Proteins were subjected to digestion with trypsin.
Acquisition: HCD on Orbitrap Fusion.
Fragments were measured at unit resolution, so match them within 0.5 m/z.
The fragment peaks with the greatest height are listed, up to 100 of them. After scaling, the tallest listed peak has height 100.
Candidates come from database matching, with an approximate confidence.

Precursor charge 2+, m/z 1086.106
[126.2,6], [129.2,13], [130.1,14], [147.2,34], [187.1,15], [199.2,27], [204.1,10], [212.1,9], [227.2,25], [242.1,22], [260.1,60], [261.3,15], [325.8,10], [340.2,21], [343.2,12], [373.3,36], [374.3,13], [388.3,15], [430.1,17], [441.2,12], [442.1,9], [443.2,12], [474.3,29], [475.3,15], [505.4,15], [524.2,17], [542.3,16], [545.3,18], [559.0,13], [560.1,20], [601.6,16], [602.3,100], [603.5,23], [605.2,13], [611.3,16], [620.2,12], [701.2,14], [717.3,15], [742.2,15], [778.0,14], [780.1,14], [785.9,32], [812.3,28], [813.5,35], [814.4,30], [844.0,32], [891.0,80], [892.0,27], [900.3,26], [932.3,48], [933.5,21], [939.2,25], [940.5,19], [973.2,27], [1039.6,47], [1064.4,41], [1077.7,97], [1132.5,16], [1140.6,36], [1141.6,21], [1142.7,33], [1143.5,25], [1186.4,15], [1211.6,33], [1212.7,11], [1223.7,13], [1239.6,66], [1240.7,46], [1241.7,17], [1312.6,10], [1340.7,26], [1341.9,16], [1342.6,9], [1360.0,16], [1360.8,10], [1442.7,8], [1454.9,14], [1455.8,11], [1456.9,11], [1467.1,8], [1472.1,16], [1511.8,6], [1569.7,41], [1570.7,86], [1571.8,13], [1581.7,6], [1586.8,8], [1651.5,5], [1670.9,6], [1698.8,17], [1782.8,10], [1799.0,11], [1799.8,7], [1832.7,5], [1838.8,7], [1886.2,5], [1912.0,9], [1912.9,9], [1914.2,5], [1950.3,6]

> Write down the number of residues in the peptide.
22 amino acid residues.

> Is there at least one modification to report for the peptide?
None.

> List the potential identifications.
1. ILLSGGRDGAVTVTNDGATILK - very high

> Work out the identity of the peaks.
{"y1": 147.2, "y2": 260.1, "y3": 373.3, "y4": 474.3, "y5": 545.3, "y6": 602.3, "y7": 717.3, "y9": 932.3, "y11": 1132.5, "y20(2+)": 973.2, "b2": 227.2, "b3": 340.2, "b8": 812.3, "b10": 940.5, "b11": 1039.6, "b12": 1140.6, "b13": 1239.6, "b14": 1340.7, "b15": 1454.9, "b16": 1569.7, "b19": 1799.0, "b20": 1912.0, "y1-18": 129.2, "y2-18": 242.1, "y17-17": 1670.9, "a2": 199.2, "y3 iso1": 374.3, "y6 iso1": 603.5, "y9 iso1": 933.5, "b12 iso1": 1141.6, "b13 iso1": 1240.7, "b14 iso1": 1341.9, "b15 iso1": 1455.8, "b19 iso1": 1799.8, "b20 iso1": 1912.9}

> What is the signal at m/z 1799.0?
At m/z 1799.0 the ion is b19, which denotes the first 19 residues (ILLSGGRDGAVTVTNDGAT), charge 1+.

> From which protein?
T-complex protein 1 subunit beta (cct2.S, Q8AVB7), residues 51 to 72.

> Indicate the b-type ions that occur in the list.
b2, b3, b8, b10, b11, b12, b13, b14, b15, b16, b19 and b20.